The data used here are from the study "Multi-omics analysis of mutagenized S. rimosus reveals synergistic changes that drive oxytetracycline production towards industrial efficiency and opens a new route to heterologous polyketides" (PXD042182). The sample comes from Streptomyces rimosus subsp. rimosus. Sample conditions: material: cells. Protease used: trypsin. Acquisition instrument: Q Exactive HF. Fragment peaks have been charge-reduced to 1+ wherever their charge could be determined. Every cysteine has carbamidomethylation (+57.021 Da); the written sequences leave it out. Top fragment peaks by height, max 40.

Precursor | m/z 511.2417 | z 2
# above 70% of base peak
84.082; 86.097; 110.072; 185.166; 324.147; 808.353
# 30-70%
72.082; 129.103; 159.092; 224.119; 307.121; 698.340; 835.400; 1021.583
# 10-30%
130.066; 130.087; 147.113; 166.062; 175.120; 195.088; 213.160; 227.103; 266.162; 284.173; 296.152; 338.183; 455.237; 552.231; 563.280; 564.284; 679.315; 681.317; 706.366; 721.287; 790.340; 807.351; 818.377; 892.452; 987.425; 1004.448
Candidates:
1. WHGWGNHK, almost certain, 99%
Molecular formula: C48H60N16O10
Calculated monoisotopic mass: 1020.4678 Da
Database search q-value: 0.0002
Protein match: Pyridoxamine 5'-phosphate oxidase (SRIMR7_10420, A0ABY3YYX6)
Residues: 126-133
Observed mass: 1020.469 Da
Annotation: 84.082 K-NH3 immonium | 110.072 H immonium | 129.103 y1-H2O | 130.087 y1-NH3 | 147.113 y1 | 159.092 W immonium | 266.162 y2-H2O | 284.173 y2 | 296.152 a2 | 324.147 b2 | 455.237 y4 | 681.317 y6-NH3 | 698.340 y6 | 721.287 b6-NH3 | 818.377 y7-NH3 | 835.400 y7